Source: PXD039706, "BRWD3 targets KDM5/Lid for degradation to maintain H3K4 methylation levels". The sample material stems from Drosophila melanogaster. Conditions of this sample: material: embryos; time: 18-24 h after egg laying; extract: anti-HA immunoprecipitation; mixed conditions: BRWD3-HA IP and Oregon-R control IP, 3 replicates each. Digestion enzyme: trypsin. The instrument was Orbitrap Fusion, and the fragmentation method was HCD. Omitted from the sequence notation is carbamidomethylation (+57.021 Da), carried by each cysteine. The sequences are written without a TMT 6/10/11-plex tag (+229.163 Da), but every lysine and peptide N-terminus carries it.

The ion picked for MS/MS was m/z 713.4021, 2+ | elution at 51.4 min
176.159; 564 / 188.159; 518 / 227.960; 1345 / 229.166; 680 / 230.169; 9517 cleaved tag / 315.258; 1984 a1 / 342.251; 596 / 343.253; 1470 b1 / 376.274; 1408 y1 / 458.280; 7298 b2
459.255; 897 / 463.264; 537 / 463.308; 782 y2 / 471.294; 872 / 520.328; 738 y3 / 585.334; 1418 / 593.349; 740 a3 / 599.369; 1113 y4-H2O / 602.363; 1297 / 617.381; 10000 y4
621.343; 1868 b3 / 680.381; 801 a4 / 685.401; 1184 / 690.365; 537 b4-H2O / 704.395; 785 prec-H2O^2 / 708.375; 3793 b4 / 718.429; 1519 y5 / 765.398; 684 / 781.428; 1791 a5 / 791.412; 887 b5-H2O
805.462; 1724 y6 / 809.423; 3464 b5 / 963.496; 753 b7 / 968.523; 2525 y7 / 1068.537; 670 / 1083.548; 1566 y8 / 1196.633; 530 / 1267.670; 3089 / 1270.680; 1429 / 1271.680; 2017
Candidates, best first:
#1 LDYSTPGSK, 99%
Chemical formula: C58[13C]8H106N12[15N]2O20 | Calculated mass: 1424.7917 Da | Intensity explained: 76% | Measured neutral mass: 1424.790 Da | Order taken from the database: none